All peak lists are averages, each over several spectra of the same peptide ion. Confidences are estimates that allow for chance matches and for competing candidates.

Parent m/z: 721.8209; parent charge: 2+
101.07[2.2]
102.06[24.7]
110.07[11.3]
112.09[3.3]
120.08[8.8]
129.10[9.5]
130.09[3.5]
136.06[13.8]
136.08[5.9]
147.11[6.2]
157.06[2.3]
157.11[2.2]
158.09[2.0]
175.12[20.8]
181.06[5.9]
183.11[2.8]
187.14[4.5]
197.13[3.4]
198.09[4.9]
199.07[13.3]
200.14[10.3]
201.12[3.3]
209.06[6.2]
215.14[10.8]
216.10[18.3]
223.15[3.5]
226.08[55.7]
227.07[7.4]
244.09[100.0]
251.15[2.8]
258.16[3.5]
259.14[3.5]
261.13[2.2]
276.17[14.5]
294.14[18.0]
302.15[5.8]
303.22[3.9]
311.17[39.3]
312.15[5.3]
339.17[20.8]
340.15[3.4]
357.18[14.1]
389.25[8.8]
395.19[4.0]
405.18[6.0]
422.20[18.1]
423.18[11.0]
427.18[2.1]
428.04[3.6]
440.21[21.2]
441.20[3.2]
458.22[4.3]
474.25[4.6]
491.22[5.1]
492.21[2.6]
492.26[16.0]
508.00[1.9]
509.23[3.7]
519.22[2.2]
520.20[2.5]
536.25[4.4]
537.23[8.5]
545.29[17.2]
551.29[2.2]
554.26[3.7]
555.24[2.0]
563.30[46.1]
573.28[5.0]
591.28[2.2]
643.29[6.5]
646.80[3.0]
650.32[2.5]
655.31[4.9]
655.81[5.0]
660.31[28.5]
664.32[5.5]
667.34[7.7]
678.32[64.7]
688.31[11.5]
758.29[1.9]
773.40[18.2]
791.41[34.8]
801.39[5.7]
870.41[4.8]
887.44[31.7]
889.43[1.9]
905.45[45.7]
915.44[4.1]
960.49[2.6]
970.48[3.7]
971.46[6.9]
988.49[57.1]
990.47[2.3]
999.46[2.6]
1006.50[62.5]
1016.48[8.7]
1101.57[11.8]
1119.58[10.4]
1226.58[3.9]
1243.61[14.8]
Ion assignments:
| m/z | ion |
|---|---|
| 175.12 | y1 |
| 276.17 | y2 |
| 389.25 | y3 |
| 758.29 | y6 |
| 244.09 | b2 |
| 357.18 | b3 |
| 458.22 | b4 |
| 157.11 | y1-18 |
| 158.09 | y1-17 |
| 258.16 | y2-18 |
| 259.14 | y2-17 |
| 427.18 | y7-18(2+) |
| 226.08 | b2-18 |
| 227.07 | b2-17 |
| 339.17 | b3-18 |
| 340.15 | b3-17 |
| 440.21 | b4-18 |
| 441.20 | b4-17 |
| 554.26 | b5-18 |
| 555.24 | b5-17 |
| 667.34 | b6-18 |
| 102.06 | a1 |
| 216.10 | a2 |
| 112.09 | immonium R-17 |
Sequences that fit:
#1 ENITNLDAC[+79.9663]ITR	0.99
PTMs: phosphorylation on C9 | Calculated monoisotopic mass: 1441.6272 Da | Bond coverage: 7 of 11 | Protein match: PTS system glucose-specific EIICB component (ptsG, P69786) | Organism: Escherichia coli

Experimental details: The sample derives from Escherichia coli. MS/MS fragmentation: HCD.